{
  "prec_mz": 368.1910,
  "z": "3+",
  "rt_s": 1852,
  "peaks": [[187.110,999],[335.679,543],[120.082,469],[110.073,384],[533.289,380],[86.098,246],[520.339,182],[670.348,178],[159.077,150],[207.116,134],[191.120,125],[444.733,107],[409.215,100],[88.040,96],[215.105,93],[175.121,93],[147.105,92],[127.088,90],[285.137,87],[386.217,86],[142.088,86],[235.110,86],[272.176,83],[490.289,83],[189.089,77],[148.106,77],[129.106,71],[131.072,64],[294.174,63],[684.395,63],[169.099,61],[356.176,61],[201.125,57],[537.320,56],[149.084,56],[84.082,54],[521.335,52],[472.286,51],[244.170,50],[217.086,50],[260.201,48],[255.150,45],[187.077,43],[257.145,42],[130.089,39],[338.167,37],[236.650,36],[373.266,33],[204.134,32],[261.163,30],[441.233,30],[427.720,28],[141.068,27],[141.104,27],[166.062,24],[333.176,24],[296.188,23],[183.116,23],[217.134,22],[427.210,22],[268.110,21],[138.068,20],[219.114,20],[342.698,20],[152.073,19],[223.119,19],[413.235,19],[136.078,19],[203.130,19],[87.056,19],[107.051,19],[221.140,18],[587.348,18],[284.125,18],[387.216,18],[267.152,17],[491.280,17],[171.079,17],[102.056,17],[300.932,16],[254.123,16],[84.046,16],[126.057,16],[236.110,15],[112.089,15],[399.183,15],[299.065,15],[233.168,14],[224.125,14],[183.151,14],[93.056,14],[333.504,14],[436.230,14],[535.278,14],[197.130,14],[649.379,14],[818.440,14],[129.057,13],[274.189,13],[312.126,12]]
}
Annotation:
| m/z | ion |
|---|---|
| 187.110 | a2 |
| 335.679 | y5^2 |
| 120.082 | Imm-F |
| 110.073 | Imm-H |
| 533.289 | y4 |
| 670.348 | y5 |
| 191.120 | int(AF-CO) |
| 444.733 | y7^2 |
| 409.215 | y6^2 |
| 88.040 | a1 |
| 215.105 | b2 |
| 175.121 | y1 |
| 285.137 | int(FH) |
| 386.217 | y3 |
| 272.176 | y2 |
| 356.176 | int(AFH) |
| 255.150 | y2-NH3 |
| 257.145 | int(FH-CO) |
| 219.114 | int(AF) |
| 87.056 | Imm-N |
| 267.152 | y4^2 |
| 112.089 | Imm-R-NH3 |
| 399.183 | int(HFN) |
Candidate: DVAFHFNPR
Match confidence: 99%
Molecular formula: C51H71N15O13 | Calculated monoisotopic mass: 1101.5356 Da | Mass error: +14.1 ppm | Cleavages seen: 7 of 8 | Neutral mass: 1101.551 Da | Order taken from the database: D1-V2

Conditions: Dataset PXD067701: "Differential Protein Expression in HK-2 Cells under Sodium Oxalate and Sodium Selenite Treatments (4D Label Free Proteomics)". The sample derives from Homo sapiens. Experimental condition: strain: HK-2; material: cells; treatment: sodium oxalate. Cleaved with trypsin. Run on Q Exactive, fragmented with HCD.